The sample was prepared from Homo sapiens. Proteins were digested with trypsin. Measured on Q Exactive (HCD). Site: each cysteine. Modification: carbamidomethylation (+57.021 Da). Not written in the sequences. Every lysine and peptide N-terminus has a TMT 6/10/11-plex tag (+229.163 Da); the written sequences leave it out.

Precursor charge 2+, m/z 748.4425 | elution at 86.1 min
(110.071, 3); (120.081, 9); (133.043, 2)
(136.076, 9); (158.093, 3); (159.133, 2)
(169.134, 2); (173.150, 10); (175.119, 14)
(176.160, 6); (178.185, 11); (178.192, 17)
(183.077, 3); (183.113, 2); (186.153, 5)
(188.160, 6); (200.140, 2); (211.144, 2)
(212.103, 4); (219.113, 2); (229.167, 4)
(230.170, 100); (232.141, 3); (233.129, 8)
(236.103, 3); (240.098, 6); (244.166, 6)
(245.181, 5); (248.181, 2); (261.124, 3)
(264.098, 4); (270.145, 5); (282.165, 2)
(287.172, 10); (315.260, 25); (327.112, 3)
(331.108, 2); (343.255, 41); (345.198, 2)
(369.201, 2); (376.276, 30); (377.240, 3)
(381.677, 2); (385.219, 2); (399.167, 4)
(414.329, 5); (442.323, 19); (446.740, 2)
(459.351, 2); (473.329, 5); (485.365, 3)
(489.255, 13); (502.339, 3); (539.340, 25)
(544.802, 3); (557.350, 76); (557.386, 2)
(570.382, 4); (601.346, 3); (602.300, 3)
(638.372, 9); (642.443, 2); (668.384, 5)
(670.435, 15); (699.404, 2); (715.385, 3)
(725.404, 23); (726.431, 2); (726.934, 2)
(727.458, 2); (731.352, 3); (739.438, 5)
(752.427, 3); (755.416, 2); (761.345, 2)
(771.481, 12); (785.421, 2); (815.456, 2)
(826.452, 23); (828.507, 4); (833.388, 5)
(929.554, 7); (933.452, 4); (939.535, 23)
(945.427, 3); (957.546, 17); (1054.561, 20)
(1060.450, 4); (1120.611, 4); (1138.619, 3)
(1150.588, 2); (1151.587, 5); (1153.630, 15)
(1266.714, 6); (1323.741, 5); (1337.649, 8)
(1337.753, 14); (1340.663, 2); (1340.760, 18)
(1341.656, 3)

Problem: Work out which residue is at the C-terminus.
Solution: K = lysine.

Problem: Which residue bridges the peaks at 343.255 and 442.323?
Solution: The spacing comes out at 99.068. That corresponds to valine (V), residue mass 99.068.

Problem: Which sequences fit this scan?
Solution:
#1 LVDLTGEYK (prob. 0.99)

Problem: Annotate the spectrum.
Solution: Imm-Y (136.076) | whole tag (230.170) | a1 (315.260) | b1 (343.255) | y1 (376.276) | a2 (414.329) | b2 (442.323) | y2 (539.340) | b3 (557.350) | a4 (642.443) | y3 (668.384) | b4 (670.435) | y4 (725.404) | p-H2O^2+ (739.438) | b5 (771.481) | y5 (826.452) | b6 (828.507) | a7 (929.554) | y6 (939.535) | b7 (957.546) | y7 (1054.561) | b8 (1120.611) | y8 (1153.630)

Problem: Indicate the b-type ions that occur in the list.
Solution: b1, b2, b3, b4, b5, b6, b7 and b8.